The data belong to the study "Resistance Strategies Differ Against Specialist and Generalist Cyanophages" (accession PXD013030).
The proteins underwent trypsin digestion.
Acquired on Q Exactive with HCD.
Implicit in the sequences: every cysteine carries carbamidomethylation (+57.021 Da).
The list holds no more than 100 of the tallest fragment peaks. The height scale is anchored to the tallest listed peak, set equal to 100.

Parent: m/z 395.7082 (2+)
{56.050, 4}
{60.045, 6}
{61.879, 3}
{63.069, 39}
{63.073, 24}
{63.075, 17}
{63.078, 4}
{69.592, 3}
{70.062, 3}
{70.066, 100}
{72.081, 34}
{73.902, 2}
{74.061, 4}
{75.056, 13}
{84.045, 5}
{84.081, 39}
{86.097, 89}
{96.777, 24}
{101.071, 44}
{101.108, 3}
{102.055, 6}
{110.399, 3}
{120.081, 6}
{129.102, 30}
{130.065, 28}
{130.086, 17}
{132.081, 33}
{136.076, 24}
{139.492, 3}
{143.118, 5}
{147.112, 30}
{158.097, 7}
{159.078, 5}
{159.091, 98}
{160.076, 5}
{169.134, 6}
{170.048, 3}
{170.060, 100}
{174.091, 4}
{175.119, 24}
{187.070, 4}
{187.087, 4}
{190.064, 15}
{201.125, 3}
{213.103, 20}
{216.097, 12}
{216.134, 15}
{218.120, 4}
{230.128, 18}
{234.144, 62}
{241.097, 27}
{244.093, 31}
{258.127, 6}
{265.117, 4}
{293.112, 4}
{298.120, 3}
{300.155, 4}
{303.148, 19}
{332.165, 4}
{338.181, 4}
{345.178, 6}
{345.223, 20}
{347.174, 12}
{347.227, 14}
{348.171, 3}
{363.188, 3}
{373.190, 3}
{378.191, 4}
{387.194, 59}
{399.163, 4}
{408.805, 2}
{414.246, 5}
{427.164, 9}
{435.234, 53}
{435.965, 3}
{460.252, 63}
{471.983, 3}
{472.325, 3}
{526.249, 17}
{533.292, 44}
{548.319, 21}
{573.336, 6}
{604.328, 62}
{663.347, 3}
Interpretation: WAGELSK
Probability: 98%
Calculated monoisotopic mass: 789.4021 Da; Bond coverage: 5 of 6; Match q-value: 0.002; Precursor neutral mass: 789.402 Da; Residues whose order the peaks leave open: G3-E4
Labelled peaks: 60.045 imm(S), 84.045 imm(E-H2O), 84.081 imm(K-NH3), 86.097 imm(L/I), 101.108 imm(K), 102.055 imm(E), 129.102 y1-H2O, 130.086 y1-NH3, 147.112 y1, 159.091 imm(W), 216.134 y2-H2O, 230.128 a2, 234.144 y2, 300.155 int(GEL), 347.227 y3, 387.194 parent-NH3++, 533.292 y5, 604.328 y6